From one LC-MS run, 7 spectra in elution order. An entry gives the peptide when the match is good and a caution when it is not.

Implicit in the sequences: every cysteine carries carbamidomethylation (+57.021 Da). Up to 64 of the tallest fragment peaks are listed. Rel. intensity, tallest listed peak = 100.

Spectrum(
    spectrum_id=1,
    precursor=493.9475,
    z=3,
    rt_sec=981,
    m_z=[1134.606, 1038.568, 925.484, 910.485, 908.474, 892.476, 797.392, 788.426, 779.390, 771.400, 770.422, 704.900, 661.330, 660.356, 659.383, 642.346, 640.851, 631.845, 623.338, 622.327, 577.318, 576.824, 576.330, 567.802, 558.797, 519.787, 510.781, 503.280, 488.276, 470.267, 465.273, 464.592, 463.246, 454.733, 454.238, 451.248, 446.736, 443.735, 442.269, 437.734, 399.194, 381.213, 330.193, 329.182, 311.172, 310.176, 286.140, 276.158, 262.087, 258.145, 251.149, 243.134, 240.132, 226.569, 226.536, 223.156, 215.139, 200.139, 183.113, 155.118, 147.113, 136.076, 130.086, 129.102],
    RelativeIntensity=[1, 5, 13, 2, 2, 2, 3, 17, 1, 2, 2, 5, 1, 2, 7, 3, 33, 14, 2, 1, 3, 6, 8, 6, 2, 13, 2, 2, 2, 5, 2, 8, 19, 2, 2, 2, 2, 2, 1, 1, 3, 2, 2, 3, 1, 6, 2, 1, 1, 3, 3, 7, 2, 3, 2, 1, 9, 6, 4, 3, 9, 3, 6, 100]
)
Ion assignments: 129.102 y1-H2O, 130.086 y1-NH3, 147.113 y1, 183.113 b2-NH3, 200.139 b2, 215.139 int(EI-CO), 223.156 int(LH-CO), 243.134 int(EI), 251.149 int(LH), 258.145 y2-H2O, 276.158 y2, 311.172 b3-H2O, 329.182 b3, 330.193 y5++, 442.269 b4, 454.238 y7-H2O++, 454.733 y7-NH3++, 463.246 y7++, 470.267 y11+++, 488.276 p-NH3+++, 510.781 y8-H2O++, 519.787 y8++, 576.330 y9++, 631.845 y10-H2O++, 640.851 y10++, 659.383 y5, 704.900 y11++, 770.422 y6-H2O, 771.400 y6-NH3, 788.426 y6, 925.484 y7, 1038.568 y8
Peptide matches:
1. AKEILHENRIEK (prob. 99%)
Error: +0.1 ppm
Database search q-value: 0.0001
Measured neutral mass: 1478.821 Da
Stretches of unproven order: N8-I10

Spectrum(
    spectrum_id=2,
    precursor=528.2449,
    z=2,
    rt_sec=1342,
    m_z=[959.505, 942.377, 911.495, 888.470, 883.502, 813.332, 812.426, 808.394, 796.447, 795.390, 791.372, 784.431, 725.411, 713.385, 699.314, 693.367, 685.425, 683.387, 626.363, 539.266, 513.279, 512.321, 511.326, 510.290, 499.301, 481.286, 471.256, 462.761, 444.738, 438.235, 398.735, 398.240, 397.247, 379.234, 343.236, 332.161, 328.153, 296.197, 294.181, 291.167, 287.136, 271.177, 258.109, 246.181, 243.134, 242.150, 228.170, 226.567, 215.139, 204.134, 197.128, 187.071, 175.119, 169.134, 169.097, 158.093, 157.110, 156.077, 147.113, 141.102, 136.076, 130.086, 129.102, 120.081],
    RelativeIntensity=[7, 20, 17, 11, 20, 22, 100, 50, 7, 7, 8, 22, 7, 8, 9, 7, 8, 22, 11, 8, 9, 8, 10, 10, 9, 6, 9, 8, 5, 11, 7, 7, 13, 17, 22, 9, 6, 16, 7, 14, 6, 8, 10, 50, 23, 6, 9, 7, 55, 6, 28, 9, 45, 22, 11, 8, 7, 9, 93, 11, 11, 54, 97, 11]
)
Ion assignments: 120.081 immonium F, 129.102 y1-H2O, 130.086 y1-NH3, 147.113 y1, 204.134 y2, 215.139 a2, 243.134 b2, 291.167 y3, 438.235 y4, 699.314 y6
Peptide matches:
1. IENCTFSGK (prob. 99%)
Error: -0.1 ppm
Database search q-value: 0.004
Measured neutral mass: 1054.475 Da
Stretches of unproven order: I1-E2, C4-T5

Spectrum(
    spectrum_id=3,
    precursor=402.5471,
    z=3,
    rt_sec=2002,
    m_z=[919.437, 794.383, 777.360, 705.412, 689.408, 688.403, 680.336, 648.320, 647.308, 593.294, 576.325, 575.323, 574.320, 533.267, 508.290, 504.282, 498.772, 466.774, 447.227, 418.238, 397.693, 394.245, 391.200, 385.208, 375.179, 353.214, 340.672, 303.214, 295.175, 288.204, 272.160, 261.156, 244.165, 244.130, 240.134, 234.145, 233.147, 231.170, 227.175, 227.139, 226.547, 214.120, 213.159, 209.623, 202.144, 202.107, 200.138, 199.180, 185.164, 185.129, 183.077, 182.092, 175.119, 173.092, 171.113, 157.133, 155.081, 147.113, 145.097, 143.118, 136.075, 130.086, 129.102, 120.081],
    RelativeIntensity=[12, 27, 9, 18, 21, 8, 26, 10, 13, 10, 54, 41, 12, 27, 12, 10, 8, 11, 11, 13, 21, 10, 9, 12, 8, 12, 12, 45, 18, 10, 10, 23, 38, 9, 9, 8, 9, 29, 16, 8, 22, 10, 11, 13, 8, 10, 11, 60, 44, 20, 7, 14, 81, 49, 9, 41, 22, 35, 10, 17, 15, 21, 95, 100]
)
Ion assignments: 120.081 immonium F, 175.119 y1, 182.092 b2-H2O, 183.077 b2-NH3, 209.623 y3++, 295.175 b3-H2O, 303.214 y2, 340.672 y5++, 394.245 b4-H2O, 397.693 y6++, 418.238 y3, 447.227 y7++, 508.290 b5-H2O, 533.267 y4, 680.336 y5, 777.360 y6-NH3, 794.383 y6
Peptide matches:
1. QALVNFDDKR (prob. 99%)
Error: -0.5 ppm
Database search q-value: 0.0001
Measured neutral mass: 1204.619 Da
Stretches of unproven order: Q1-L3

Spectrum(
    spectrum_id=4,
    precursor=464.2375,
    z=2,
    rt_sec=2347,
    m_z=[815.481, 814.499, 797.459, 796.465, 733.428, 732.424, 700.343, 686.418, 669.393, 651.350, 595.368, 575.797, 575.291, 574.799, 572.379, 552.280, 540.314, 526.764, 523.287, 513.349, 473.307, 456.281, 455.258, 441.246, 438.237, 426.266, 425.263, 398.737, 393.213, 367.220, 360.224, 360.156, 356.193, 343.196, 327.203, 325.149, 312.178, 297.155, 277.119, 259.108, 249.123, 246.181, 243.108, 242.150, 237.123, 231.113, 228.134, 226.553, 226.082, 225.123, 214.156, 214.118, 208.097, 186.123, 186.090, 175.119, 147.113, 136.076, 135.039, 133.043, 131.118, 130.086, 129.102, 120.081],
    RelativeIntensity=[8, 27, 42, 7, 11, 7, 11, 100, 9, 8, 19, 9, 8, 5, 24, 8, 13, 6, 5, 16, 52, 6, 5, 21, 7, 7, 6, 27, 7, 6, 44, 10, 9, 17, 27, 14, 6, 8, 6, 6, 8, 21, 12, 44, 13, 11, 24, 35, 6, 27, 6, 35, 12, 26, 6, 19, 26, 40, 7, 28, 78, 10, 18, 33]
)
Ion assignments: 120.081 immonium F, 136.076 immonium Y, 175.119 y1, 228.134 b2, 356.193 b4, 700.343 y6
Peptide matches:
1. INAGSFYR (prob. 80%)
Measured neutral mass: 926.460 Da
Probably co-isolated: IQNVLNVK, charge 2, m/z 464.28; its peaks: 147.113 y1, 242.150 b2, 246.181 y2, 360.224 y3, 455.258 b4, 473.307 y4, 572.379 y5, 686.418 y6

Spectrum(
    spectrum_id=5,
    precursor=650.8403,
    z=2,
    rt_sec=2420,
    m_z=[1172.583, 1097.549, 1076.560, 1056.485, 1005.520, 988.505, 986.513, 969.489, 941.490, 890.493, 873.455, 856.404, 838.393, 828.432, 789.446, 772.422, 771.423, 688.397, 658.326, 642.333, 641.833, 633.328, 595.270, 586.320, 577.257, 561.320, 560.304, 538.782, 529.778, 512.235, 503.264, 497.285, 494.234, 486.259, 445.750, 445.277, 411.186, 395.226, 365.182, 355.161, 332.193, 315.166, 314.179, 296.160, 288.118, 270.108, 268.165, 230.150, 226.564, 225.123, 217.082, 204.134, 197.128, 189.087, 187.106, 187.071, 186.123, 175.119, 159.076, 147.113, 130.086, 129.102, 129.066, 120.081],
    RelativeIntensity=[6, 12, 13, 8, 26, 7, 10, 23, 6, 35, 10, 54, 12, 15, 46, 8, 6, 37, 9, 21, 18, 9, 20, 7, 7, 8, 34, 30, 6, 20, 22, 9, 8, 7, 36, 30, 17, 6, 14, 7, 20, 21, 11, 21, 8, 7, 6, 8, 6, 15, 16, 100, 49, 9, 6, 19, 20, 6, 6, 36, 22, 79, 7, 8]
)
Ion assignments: 129.102 y1-H2O, 130.086 y1-NH3, 147.113 y1, 159.076 int(AD-CO), 186.123 y2-H2O, 187.071 int(AD), 187.106 y2-NH3, 189.087 int(DT-CO), 197.128 a2, 204.134 y2, 217.082 int(DT), 225.123 b2, 230.150 int(TK), 268.165 a3, 270.108 int(ADT-H2O), 288.118 int(ADT), 296.160 b3, 314.179 y3-H2O, 315.166 y3-NH3, 332.193 y3, 395.226 y7++, 411.186 b4, 445.277 y4, 445.750 y8++, 503.264 y9++, 512.235 b5, 529.778 y10-H2O++, 538.782 y10++, 560.304 y5, 586.320 y11-H2O++, 595.270 b6-H2O, 641.833 p-H2O++, 642.333 p-NH3++, 688.397 y6, 772.422 y7-NH3, 789.446 y7, 838.393 b8-H2O, 856.404 b8, 890.493 y8, 941.490 a9, 969.489 b9, 1005.520 y9, 1076.560 y10, 1097.549 b10
Peptide matches:
1. [Gln->pyro-Glu]-QIADTTKDLQGK (prob. 99%)
Error: -0.8 ppm
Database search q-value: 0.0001
Measured neutral mass: 1299.666 Da
Stretches of unproven order: Q1-I2

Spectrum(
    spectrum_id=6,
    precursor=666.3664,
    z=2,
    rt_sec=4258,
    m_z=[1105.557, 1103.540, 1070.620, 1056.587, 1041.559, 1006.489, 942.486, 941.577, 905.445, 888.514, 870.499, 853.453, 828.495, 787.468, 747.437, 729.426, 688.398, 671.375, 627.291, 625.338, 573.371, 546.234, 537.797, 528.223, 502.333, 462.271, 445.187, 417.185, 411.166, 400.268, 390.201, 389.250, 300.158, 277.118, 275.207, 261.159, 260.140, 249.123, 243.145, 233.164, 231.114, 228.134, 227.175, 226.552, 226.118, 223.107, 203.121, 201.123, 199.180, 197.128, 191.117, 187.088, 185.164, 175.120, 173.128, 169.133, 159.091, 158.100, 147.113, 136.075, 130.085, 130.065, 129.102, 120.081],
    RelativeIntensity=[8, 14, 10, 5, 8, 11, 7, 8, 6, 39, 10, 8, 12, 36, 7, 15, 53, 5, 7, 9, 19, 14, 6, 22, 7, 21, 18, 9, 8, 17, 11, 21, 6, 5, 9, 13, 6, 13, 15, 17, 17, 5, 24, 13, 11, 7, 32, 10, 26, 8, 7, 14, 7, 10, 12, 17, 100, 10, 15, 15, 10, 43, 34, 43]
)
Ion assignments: 120.081 immonium F, 129.102 y1-H2O, 130.085 y1-NH3, 136.075 immonium Y, 147.113 y1, 199.180 a2, 227.175 b2, 905.445 y7, 942.486 y8-CH4SO, 1006.489 y8, 1041.559 y9-CH4SO, 1105.557 y9
Peptide matches:
1. ILVTTSM[Oxidation]FLYK (prob. 90%)
Error: -1.8 ppm
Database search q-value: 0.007
Measured neutral mass: 1330.718 Da
Stretches of unproven order: T5-Y10

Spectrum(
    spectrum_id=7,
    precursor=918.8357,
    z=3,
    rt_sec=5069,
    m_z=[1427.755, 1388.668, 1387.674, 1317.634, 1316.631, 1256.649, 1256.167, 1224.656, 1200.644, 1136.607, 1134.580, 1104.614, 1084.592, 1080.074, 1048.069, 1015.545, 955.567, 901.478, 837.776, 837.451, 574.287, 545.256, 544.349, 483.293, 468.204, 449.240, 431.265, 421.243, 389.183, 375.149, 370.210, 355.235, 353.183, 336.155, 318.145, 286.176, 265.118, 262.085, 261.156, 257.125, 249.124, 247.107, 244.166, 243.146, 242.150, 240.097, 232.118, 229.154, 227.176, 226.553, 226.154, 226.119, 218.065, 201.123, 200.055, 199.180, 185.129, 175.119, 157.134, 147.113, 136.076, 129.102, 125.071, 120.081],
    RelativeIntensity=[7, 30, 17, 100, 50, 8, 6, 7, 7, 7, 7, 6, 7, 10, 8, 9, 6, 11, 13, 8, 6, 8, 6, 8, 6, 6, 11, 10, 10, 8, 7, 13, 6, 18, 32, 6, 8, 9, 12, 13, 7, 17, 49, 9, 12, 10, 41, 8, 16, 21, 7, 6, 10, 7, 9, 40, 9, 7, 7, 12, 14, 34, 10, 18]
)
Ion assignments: 129.102 y1-H2O, 147.113 y1, 199.180 a2, 226.154 y2-H2O, 227.176 b2, 244.166 y2, 355.235 b3, 370.210 int(LQQ), 483.293 b4, 901.478 y15++, 955.567 y8, 1048.069 y18-CH4SO++, 1080.074 y18++, 1084.592 y9, 1104.614 y19-CH4SO++, 1136.607 y19++, 1200.644 y20++, 1256.167 b21++, 1427.755 y12
Peptide matches:
1. LLQQLDLEVM[Oxidation]KTELENELNKIPK (prob. 90%)
Error: -1.2 ppm
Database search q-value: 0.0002
Measured neutral mass: 2753.485 Da
Stretches of unproven order: D6-E8, V9-K11, T12-L14, N16-I21

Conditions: The sample analysed here came from Fervidobacterium pennivorans DSM 9078. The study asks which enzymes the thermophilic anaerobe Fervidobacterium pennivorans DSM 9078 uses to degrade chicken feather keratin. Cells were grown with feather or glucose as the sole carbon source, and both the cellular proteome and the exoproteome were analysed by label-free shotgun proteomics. Recorded for this sample: strain: DSM 9078; genome: CP003260. The proteins had been digested by trypsin. The peptides were measured on Orbitrap Exploris 480.